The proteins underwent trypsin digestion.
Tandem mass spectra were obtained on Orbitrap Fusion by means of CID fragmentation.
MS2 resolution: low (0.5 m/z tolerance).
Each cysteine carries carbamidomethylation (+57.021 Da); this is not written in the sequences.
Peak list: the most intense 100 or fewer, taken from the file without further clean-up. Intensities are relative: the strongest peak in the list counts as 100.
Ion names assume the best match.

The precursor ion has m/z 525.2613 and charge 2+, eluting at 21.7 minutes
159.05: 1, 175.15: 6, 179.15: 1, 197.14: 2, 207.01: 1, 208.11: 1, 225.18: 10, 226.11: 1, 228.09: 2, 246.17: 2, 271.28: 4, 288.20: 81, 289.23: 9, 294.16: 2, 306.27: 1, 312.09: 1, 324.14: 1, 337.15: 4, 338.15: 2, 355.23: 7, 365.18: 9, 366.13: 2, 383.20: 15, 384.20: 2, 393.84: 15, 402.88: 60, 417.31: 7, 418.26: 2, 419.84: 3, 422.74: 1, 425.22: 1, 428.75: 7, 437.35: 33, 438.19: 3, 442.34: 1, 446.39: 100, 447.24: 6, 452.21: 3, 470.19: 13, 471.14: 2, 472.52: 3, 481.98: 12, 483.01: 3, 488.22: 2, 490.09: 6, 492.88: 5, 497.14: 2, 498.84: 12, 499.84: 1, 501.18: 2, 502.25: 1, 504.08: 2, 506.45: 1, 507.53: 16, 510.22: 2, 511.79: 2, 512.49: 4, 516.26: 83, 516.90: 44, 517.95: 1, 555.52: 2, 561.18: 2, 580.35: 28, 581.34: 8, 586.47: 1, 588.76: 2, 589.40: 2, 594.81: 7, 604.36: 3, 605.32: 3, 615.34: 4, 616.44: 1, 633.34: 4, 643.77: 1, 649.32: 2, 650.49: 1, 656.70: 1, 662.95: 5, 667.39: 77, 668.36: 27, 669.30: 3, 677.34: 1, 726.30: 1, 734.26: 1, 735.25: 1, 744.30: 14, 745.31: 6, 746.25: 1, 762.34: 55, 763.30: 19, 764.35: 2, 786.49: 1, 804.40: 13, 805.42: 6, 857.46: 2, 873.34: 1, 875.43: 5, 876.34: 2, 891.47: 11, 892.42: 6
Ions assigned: y1 (175.15), y2 (288.20), y3 (417.31), y4 (580.35), y5 (667.39), y6 (804.40), y6^2+ (402.88), y7 (891.47), y7^2+ (446.39), y8^2+ (481.98), b4 (383.20), b5 (470.19), b6 (633.34), b7 (762.34), b8 (875.43), y2-17 (271.28), y5-18 (649.32), y6-18^2+ (393.84), y7-18^2+ (437.35), b4-18 (365.18), b5-18 (452.21), b6-18 (615.34), b7-18 (744.30), b8-18 (857.46), a4 (355.23), prec-18^2+ (516.26), b4-18 iso1 (366.13), b4 iso1 (384.20), y3 iso1 (418.26), b5 iso1 (471.14), y4 iso1 (581.34), b6-18 iso1 (616.44), y5-18 iso1 (650.49), y5 iso1 (668.36), b7-18 iso1 (745.31), b7 iso1 (763.30), y6 iso1 (805.42), b8 iso1 (876.34), y7 iso1 (892.42)
Possible peptides: {"SASHSYEIR": "99%"}
Mods: none
Elemental formula: C44H68N14O16
Monoisotopic mass: 1048.4938 Da
Precursor mass error: +13.6 ppm
Explained intensity: 78%